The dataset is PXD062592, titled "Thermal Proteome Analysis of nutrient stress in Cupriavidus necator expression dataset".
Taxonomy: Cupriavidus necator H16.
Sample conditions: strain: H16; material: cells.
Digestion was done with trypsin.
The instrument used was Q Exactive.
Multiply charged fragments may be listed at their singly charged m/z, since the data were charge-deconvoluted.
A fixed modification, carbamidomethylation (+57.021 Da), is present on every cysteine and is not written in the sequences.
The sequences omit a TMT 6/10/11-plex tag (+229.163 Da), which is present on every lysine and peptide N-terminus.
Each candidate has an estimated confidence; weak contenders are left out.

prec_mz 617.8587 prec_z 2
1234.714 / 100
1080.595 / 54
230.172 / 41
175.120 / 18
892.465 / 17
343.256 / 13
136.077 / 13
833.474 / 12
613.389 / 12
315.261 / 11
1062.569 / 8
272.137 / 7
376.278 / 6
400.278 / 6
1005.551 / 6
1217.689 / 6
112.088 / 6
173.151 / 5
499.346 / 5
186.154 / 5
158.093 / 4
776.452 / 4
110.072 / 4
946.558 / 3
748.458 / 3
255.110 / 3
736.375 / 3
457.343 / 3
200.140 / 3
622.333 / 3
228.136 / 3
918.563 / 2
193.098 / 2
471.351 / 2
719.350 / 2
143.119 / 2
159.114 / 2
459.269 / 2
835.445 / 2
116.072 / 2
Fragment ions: immonium R-NH3 (112.088), immonium Y (136.077), y1-NH3 (158.093), y1 (175.120), intact tag (230.172), y2-NH3 (272.137), a1 (315.261), b1 (343.256), b2 (400.278), y4 (459.269), a3 (471.351), b3 (499.346), b4 (613.389), y5 (622.333), y6-NH3 (719.350), y6 (736.375), a5 (748.458), b5 (776.452), b6 (833.474), y7 (835.445), y8 (892.465), a7 (918.563), b7 (946.558), parent (1234.714)
Rank 1: IGVNYGLNR, 0.99
Theoretical neutral mass: 1233.7033 Da | Precursor error: -0.3 ppm | Matched intensity: 72% | Neutral mass: 1233.703 Da | Residues whose order the peaks leave open: none